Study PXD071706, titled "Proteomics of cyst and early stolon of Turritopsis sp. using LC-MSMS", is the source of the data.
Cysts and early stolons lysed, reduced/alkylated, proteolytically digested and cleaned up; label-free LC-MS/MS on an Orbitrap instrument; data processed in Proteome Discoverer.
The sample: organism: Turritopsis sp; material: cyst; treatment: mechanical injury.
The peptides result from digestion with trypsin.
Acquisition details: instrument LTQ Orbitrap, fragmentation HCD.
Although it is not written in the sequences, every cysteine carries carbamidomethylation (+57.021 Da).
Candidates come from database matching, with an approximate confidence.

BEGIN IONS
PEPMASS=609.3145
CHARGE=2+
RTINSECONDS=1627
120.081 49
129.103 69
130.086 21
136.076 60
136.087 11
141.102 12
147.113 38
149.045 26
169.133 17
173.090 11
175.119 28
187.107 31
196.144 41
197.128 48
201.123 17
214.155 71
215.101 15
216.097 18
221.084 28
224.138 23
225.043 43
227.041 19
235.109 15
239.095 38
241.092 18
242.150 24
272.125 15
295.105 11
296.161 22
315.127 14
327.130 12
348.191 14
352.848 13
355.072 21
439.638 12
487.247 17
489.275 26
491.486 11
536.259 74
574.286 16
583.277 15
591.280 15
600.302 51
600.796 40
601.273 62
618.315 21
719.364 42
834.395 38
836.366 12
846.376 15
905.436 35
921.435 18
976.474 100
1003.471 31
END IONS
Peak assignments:
- 175.119: y1
- 214.155: a2
- 224.138: b2-H2O
- 242.150: b2
- 296.161: b3-NH3
- 489.275: y5
- 583.277: b6-NH3
- 600.302: b6
- 600.796: p-NH3++
- 618.315: y6
- 719.364: y7
- 834.395: y8
- 905.436: y9
- 976.474: y10
Best candidate: QIAADTEGLSGR
Conf.: near certain, 99%
Precursor error: +7.9 ppm; Backbone bonds with an ion: 7 of 11; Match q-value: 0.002; Residues whose order the peaks leave open: Q1-I2, G8-G11